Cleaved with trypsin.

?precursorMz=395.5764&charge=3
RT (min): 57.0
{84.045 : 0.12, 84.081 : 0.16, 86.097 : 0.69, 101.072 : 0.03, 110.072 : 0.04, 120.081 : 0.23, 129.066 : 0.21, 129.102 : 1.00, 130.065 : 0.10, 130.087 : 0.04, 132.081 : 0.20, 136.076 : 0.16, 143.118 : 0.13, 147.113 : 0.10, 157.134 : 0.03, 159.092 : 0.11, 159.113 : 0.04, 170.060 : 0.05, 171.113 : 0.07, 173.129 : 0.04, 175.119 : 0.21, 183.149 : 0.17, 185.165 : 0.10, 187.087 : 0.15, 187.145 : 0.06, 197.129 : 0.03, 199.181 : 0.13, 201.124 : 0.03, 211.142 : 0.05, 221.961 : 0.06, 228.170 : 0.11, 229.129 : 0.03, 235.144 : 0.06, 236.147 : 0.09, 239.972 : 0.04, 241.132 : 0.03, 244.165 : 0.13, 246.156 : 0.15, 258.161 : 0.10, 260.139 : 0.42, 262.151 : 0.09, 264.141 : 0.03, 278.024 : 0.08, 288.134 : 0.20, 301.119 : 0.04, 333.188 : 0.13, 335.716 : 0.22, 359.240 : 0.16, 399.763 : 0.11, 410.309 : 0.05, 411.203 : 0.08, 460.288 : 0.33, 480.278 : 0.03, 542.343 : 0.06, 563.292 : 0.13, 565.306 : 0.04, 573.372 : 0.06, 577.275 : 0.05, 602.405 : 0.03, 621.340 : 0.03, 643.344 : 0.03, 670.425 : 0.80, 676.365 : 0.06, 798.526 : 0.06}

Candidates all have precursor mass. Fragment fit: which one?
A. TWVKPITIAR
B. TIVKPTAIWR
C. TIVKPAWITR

A: TWVKPITIAR. Matching the b and y ions to the spectrum gives 10 for A, 2 for B and 2 for C.

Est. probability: 99%
Fragment assignments:
175.119 → y1
246.156 → y2
359.240 → y3
460.288 → y4
573.372 → y5
670.425 → y6
335.716 → y6²⁺
798.526 → y7
399.763 → y7²⁺
288.134 → b2
229.129 → y2-NH3
260.139 → a2
183.149 → PI-CO internal
211.142 → PI internal
228.170 → VK internal
84.081 → Imm-K-NH3
86.097 → Imm-L/I
159.092 → Imm-W